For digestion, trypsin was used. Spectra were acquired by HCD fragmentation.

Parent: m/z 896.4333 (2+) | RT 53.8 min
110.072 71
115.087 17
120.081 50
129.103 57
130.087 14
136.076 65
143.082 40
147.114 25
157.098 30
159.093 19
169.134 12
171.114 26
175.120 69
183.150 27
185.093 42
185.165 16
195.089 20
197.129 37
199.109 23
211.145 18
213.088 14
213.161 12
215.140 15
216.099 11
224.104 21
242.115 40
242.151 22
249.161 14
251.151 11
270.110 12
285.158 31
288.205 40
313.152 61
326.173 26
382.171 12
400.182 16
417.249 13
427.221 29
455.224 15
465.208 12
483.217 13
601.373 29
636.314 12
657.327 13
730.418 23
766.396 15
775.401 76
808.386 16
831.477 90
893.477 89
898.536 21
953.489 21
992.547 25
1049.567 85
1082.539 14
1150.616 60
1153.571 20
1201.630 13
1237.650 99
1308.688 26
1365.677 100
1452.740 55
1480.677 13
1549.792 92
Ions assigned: 120.081 [immonium F]; 136.076 [immonium Y]; 171.114 [a_2]; 175.120 [y_1]; 199.109 [b_2]; 427.221 [b_4]; 636.314 [y_5]; 953.489 [y_8]; 1082.539 [y_9]; 1153.571 [y_10]; 1480.677 [y_13]
Ranked matches:
1. TPLDPDAEGFIYSNPR - almost certain
Modified residues: none | Molecular formula: C80H118N20O27 | Error: +2.5 ppm | Intensity explained: 16%
Apparently also in the isolation window: AAVPSGASTGVYEALELR, 2+, precursor 895.97. Ions: 143.082 [b_2]; 242.151 [b_3]; 288.205 [y_2]; 417.249 [y_3]; 601.373 [y_5]; 730.418 [y_6]; 893.477 [y_7]; 992.547 [y_8]; 1049.567 [y_9]; 1150.616 [y_10]; 1237.650 [y_11]; 1308.688 [y_12]; 1452.740 [y_14]; 1549.792 [y_15]